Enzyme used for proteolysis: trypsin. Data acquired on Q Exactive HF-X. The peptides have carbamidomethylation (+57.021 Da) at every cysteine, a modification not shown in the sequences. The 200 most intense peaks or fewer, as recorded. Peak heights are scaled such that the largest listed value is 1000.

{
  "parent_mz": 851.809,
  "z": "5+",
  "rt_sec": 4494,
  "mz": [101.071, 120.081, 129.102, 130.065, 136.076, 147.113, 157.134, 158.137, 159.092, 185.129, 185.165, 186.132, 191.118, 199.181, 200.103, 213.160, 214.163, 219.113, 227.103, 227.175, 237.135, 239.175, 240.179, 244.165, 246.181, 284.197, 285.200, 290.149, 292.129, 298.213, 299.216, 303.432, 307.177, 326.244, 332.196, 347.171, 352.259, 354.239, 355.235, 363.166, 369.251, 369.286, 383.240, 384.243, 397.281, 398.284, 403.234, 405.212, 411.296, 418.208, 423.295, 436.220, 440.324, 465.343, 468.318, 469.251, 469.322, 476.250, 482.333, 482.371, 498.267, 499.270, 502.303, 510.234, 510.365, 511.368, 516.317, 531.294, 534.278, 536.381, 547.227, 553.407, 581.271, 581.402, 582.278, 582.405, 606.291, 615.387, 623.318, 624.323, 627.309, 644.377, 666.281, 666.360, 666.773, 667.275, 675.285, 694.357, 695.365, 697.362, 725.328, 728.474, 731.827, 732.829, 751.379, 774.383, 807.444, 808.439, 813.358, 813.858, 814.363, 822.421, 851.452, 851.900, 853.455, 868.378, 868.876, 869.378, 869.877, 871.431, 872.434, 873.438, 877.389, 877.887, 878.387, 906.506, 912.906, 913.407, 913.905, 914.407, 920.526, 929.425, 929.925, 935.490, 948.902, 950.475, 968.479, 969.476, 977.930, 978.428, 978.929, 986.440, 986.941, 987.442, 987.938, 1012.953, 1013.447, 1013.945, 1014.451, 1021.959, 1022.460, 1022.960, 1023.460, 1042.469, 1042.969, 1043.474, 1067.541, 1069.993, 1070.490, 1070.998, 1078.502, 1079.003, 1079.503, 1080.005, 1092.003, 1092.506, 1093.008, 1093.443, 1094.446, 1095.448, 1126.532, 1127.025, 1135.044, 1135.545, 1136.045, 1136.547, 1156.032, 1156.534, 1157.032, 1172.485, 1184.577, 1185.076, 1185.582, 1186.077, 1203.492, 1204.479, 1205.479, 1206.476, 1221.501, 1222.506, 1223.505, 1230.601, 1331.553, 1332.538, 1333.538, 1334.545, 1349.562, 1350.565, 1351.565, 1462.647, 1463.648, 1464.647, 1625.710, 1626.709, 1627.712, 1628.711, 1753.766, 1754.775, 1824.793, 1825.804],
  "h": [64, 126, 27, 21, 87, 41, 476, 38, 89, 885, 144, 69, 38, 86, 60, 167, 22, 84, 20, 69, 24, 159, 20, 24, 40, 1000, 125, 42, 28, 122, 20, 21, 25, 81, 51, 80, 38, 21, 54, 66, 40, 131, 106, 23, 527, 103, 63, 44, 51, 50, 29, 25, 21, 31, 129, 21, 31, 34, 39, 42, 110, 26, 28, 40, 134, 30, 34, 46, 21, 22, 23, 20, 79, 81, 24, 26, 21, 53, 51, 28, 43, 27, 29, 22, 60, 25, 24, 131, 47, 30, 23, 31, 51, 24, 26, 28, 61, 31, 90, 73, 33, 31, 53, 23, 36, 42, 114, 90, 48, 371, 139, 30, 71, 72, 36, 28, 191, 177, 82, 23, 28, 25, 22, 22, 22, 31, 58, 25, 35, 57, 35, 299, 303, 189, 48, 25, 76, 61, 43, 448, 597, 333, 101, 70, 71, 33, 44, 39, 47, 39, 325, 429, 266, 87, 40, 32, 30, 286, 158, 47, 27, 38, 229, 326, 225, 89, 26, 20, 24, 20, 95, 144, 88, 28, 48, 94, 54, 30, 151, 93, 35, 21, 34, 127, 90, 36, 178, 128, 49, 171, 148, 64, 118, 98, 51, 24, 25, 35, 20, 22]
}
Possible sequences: unidentified